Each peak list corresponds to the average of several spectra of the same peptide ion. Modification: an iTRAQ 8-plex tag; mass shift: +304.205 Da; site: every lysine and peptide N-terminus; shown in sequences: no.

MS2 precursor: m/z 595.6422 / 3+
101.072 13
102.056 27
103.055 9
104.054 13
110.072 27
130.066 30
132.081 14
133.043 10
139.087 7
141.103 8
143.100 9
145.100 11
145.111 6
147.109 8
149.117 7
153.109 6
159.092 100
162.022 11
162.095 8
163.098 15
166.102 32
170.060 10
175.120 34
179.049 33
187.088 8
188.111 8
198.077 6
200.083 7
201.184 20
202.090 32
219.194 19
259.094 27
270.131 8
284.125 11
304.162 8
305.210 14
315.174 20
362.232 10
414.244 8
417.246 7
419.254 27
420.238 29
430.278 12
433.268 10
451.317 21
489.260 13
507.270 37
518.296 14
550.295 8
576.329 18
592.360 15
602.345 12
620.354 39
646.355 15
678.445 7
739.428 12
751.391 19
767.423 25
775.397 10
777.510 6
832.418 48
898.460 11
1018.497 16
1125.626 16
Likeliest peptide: DSLFWGEQTIER - secure
Modified residues: only the fixed ones | Theoretical neutral mass: 1783.9048 Da | Intensity explained: 44% | Bond coverage: 11 of 11 | Protein match: Uncharacterized protein YccJ (yccJ, P0AB14) | Organism: Escherichia coli
Explained peaks: 175.120 = y(1), 304.162 = y(2), 417.246 = y(3), 518.296 = y(4), 646.355 = y(5), 775.397 = y(6), 832.418 = y(7), 1018.497 = y(8), 420.238 = b(1), 507.270 = b(2), 620.354 = b(3), 767.423 = b(4), 489.260 = b(2)-H2O, 602.345 = b(3)-H2O, 592.360 = a(3), 739.428 = a(4), 101.072 = immonium Q, 102.056 = immonium E, 159.092 = immonium W, 305.210 = tag ion

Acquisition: The origin of the sample is Escherichia coli. Fragmented by HCD.